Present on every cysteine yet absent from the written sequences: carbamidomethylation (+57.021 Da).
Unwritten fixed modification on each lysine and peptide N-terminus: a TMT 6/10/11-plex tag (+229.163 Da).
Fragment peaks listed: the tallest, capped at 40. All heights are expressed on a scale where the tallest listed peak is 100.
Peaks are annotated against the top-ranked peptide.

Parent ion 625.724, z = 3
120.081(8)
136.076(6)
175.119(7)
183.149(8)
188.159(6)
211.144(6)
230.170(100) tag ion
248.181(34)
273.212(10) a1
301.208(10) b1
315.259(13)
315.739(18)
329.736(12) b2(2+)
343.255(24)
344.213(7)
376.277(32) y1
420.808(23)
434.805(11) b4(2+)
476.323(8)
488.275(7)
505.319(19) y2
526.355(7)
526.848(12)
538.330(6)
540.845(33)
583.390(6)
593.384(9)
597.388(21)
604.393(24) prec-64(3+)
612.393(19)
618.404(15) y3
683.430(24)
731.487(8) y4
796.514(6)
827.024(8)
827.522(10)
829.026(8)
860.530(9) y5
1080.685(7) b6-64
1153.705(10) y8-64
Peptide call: AKPLM(ox)ELIEK - firm
Elemental formula: C77[13C]12H154N15[15N]3O22S; Theoretical neutral mass: 1874.1519 Da; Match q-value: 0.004; Protein match: Endothelin-converting enzyme 1 (Ece1, P42893); Position in protein: 188-197; Observed mass: 1874.150 Da

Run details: The material is from Rattus norvegicus. Conditions of this sample: material: whole brain. The protease used was trypsin. Fragmentation was carried out by HCD, with Orbitrap Fusion as the instrument.